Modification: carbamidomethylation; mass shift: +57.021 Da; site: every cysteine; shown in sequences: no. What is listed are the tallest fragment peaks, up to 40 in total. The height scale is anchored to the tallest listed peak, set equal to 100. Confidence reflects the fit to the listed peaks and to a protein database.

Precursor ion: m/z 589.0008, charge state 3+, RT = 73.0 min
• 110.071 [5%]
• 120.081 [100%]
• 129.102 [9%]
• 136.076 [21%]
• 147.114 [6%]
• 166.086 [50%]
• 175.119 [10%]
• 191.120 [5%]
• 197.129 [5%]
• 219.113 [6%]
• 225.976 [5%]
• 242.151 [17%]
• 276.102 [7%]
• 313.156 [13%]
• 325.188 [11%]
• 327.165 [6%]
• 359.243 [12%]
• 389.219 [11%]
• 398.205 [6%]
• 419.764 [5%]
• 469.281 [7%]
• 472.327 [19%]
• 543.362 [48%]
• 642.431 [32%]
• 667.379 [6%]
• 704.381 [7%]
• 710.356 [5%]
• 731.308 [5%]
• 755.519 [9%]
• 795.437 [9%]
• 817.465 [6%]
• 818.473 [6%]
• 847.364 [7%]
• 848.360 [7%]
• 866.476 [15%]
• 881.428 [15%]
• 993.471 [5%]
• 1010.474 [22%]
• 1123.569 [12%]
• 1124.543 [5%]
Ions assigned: 175.119 is y1, 359.243 is y3, 472.327 is y4, 543.362 is y5, 642.431 is y6, 755.519 is y7, 881.428 is b8, 993.471 is b9-NH3, 1010.474 is b9, 1123.569 is b10
Likeliest peptide: LPIVNDNDELVAIIAR (confidence 0.90)
PTMs: none | Formula: C78H133N21O25 | Error: +1.4 ppm | Matched intensity: 33% | Bonds covered: 7 of 15

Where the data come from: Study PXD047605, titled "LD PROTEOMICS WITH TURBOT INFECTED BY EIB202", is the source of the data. Species sampled: Scophthalmus maximus. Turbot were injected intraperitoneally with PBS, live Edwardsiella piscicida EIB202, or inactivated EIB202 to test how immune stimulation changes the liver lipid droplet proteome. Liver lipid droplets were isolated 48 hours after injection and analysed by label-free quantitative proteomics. Sample details: material: liver lipid droplets; time: 48 hours post-injection; treatment: PBS injection (control). Enzyme: trypsin. Spectra were acquired by HCD fragmentation; the instrument was Q Exactive HF.